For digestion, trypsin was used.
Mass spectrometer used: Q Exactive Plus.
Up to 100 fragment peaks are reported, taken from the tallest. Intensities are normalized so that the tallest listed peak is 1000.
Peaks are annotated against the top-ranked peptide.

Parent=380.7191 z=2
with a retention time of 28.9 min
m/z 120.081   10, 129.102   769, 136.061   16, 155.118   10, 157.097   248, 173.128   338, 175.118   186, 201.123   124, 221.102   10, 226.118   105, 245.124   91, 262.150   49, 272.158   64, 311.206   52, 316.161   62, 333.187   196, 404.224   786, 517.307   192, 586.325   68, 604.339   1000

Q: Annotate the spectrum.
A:
175.118 y1 +R
262.150 y2 +S
333.187 y3 +A
404.224 y4 +A
517.307 y5 +L
604.339 y6 +S
157.097 b2 +GV
245.124 y2-NH3
316.161 y3-NH3
226.118 b3-H2O
129.102 a2
173.128 internal SL-CO
201.123 internal SL
272.158 internal SLA

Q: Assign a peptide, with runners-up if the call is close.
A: GVSLAASR
Estimated confidence: 0.99

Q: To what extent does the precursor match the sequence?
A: Compared with the calculated m/z (380.7192), the error amounts to -0.3 ppm.

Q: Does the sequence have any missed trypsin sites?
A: No missed cleavages.

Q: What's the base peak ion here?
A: The peak at m/z 604.339 comes from y6, that is, the last 6 residues (SLAASR), charge 1+.